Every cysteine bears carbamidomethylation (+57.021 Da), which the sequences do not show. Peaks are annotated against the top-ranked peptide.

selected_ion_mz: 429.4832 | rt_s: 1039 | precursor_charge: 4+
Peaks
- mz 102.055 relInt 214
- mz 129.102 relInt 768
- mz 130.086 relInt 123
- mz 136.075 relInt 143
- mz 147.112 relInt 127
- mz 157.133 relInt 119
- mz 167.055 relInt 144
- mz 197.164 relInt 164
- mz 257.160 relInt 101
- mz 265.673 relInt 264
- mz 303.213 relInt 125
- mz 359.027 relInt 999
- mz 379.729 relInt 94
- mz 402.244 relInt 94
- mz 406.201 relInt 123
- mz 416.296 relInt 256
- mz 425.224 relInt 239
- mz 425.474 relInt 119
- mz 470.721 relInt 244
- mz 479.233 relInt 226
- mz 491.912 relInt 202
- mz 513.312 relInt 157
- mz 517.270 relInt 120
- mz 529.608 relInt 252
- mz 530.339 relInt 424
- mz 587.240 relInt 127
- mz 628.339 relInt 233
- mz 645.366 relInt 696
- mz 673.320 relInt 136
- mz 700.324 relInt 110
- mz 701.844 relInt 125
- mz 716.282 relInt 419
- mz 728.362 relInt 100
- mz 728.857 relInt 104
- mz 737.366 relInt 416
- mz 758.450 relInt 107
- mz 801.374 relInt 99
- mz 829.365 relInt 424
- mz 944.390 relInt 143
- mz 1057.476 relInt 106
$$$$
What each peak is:
* 402.244 = y3 +NIR
* 530.339 = y4 +K
* 265.673 = y4++
* 645.366 = y5 +D
* 758.450 = y6 +L
* 379.729 = y6++
* 513.312 = y4-NH3
* 257.160 = y4-NH3++
* 628.339 = y5-NH3
* 737.366 = b7-H2O
* 425.224 = prec-NH3++++
* 425.474 = prec-NH3++++ isotope
Peptide call: ANMPLLDAMLDKNIR
Confidence: fair
Runners-up: none found
Observed mass: 1713.904 Da

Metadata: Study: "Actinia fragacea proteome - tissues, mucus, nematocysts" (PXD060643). Sample from Actinia fragacea. Peptides were produced with trypsin as the protease. Instrument: Q Exactive HF.